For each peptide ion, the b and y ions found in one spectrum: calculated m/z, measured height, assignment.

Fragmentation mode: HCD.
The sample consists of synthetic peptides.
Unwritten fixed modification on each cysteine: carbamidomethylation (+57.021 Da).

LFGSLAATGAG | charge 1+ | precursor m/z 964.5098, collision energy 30
147.076 16 y2
204.098 22 y3
261.160 75 b2
305.146 60 y4
318.181 40 b3
376.183 29 y5
405.213 100 b4
447.220 24 y6
518.297 32 b5
589.334 78 b6
660.372 36 b7
761.419 17 b8
818.441 11 b9

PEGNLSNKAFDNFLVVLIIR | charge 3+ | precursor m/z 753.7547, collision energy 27
175.119 11 y1
227.103 21 b2
284.124 7 b3
288.203 7 y2
356.758 2 y6++
398.167 9 b4
401.287 15 y3
456.233 6 b9++
511.251 10 b5
514.371 28 y4
529.767 4 b10++
587.280 17 b11++
598.283 4 b6
613.440 70 y5
644.302 9 b12++
712.508 100 y6
717.836 22 b13++
823.912 8 b15++
825.592 64 y7
831.490 6 y14++
840.421 6 b8
873.446 4 b16++
875.007 14 y15++
911.458 9 b9
931.549 8 y16++
972.660 17 y8
988.570 7 y17++
1017.081 39 y18++
1058.526 5 b10
1081.602 17 y19++
1086.703 16 y9
1173.553 4 b11
1201.730 13 y10
1287.596 3 b12
1348.799 13 y11
1419.836 10 y12
1434.665 2 b13

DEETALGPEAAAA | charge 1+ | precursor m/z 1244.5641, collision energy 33
161.092 13 y2
245.077 40 b2
303.166 13 y4
374.119 47 b3
475.167 28 b4
529.262 100 y6
546.204 64 b5
586.283 45 y7
659.288 29 b6
699.367 18 y8
716.310 28 b7
770.404 3 y9
942.405 6 b9
1013.442 9 b10
1084.479 3 b11

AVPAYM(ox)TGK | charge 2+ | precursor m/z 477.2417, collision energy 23
171.113 4 b2
392.189 100 y7++
615.281 2 y5
686.318 1 y6
783.371 9 y7

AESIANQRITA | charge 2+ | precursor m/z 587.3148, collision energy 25
191.103 26 y2
201.087 35 b2
288.119 27 b3
304.187 3 y3
387.217 3 y7++
401.203 10 b4
435.725 13 b8++
443.759 4 y8++
460.288 12 y4
472.240 7 b5
487.275 19 y9++
492.267 8 b9++
542.791 23 b10++
551.796 4 y10++
586.283 2 b6
588.346 14 y5
702.389 50 y6
714.342 2 b7
773.426 100 y7
870.443 10 b8
886.510 16 y8
973.543 49 y9
983.527 24 b9

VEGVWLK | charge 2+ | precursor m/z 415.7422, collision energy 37
147.113 69 y1
229.118 28 b2
260.197 100 y2
273.176 3 y4++
286.140 48 b3
446.276 70 y3
545.345 6 y4
602.366 34 y5
731.409 22 y6

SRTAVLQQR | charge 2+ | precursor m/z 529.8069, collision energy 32
175.119 62 y1
244.140 25 b2
431.236 12 y3
515.294 62 b5
544.320 50 y4
628.378 62 b6
643.389 38 y5
714.426 38 y6
756.436 38 b7
815.473 100 y7
884.495 25 b8

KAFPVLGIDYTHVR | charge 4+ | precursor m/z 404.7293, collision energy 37
175.119 34 y1
200.139 5 b2
206.127 8 y3++
256.651 8 y4++
274.187 19 y2
338.182 12 y5++
347.208 58 b3
395.696 12 y6++
411.246 35 y3
444.261 45 b4
452.238 3 y7++
480.749 4 y8++
512.294 55 y4
543.329 47 b5
675.357 63 y5
790.384 100 y6
903.468 4 y7
960.490 16 y8

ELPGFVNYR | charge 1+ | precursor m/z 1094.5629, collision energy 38
175.119 100 y1
243.134 28 b2
338.182 46 y2
340.187 4 b3
397.208 15 b4
452.225 25 y3
544.277 16 b5
551.294 18 y4
643.345 8 b6
698.362 8 y5
755.383 11 y6
852.436 55 y7
965.520 61 y8